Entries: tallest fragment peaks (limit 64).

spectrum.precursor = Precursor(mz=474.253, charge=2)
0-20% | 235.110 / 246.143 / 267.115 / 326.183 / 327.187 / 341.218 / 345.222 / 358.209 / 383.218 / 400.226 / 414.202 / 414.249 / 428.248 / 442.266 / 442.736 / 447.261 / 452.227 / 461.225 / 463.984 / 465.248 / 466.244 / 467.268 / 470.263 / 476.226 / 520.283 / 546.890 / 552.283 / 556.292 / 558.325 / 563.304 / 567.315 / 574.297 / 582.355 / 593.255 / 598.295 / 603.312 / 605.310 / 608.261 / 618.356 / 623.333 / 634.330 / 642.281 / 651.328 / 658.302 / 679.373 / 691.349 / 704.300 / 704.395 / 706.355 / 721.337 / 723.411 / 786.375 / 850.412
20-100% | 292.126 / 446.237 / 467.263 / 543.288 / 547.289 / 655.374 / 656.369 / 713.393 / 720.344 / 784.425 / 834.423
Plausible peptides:
1. YAGIEAPAR: 99%
Chemical formula: C42H66N12O13; Bond coverage: 5 of 8; Observed mass: 946.491 Da
Assigned peaks: [(235.110, "b2"), (292.126, "b3"), (326.183, "y3-NH3"), (414.249, "y4"), (465.248, "p-H2O²⁺"), (543.288, "y5"), (656.369, "y6"), (713.393, "y7"), (784.425, "y8")]

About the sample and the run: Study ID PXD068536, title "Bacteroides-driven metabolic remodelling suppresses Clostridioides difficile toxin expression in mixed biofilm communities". Biological source: Phocaeicola dorei CL02T00C15. Sample details: strain: CL02T00C15; medium: SAB+ broth. Proteins were cut into peptides with trypsin. Which instrument? timsTOF Pro.